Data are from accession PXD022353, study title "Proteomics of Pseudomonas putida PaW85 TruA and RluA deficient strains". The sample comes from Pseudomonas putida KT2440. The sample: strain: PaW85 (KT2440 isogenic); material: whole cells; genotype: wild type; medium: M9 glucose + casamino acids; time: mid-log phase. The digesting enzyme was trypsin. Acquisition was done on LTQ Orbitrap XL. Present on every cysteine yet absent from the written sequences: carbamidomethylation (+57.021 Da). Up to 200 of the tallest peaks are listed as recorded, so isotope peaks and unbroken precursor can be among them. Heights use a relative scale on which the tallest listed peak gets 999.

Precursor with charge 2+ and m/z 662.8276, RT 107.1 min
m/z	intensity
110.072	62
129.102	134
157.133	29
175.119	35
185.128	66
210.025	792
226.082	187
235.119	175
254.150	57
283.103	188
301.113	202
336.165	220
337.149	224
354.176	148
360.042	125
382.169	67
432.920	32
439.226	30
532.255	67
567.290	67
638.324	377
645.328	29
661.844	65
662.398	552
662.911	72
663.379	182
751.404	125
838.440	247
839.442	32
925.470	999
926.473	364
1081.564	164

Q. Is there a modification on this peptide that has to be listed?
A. No reportable modification.

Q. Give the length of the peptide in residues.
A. It has 12 residues.

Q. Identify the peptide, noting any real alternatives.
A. ENGVSSLAQYTR, probability 99%

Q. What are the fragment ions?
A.
  175.12 y1
  439.23 y3
  567.29 y4
  638.32 y5
  751.40 y6
  838.44 y7
  925.47 y8
  1081.56 y10
  301.11 b3
  226.08 b2-18
  283.10 b3-18
  382.17 b4-18
  157.13 LA-28 internal
  185.13 LA internal
  839.44 y7 iso1
  926.47 y8 iso1

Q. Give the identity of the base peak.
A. At m/z 925.470 the ion is y8, which denotes the last 8 residues (SSLAQYTR), charge 1+.

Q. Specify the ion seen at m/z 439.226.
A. m/z 439.226, ion y3, the last 3 residues (YTR), charge 1+.